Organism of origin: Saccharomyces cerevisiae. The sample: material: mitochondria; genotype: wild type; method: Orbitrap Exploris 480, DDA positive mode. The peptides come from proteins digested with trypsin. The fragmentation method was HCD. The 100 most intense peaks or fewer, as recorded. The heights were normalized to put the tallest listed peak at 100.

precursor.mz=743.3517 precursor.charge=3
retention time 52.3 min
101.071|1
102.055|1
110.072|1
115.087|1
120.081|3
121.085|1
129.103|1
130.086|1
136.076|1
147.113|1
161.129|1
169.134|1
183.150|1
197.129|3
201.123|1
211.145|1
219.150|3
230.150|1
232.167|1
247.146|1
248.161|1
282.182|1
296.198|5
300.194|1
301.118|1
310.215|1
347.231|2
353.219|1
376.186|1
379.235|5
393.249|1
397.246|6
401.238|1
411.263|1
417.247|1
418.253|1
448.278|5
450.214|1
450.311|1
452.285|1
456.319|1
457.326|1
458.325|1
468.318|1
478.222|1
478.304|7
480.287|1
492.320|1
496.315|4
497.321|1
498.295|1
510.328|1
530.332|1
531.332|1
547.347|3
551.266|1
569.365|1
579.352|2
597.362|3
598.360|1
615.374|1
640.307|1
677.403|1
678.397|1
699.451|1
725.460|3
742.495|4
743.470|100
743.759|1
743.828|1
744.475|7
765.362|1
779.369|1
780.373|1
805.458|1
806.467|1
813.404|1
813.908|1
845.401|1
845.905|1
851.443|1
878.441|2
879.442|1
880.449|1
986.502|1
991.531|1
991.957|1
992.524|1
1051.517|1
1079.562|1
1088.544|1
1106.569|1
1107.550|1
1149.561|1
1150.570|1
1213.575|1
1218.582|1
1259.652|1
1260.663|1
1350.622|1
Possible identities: {"FVEYPELHYADVTVDAGM(ox)R": "probable"}
Modifications: oxidation on M18
Calculated mass: 2227.0256 Da
Mass error: +3.5 ppm
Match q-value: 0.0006
Measured neutral mass: 2227.033 Da
Fragment matches: 102.055 immonium E, 110.072 immonium H, 120.081 immonium F, 121.085 immonium F+i, 136.076 immonium Y, 219.150 a2, 247.146 b2, 376.186 b3, 450.214 y4, 765.362 y7, 813.404 y15-CH4SO^2, 813.908 y15-CH4SO^2+i, 845.401 y15^2, 845.905 y15^2+i, 878.441 b7, 879.442 b7+i, 880.449 b7+2i, 986.502 y10-CH4SO, 1149.561 y11-CH4SO, 1150.570 y11-CH4SO+i, 1213.575 y11, 1350.622 y12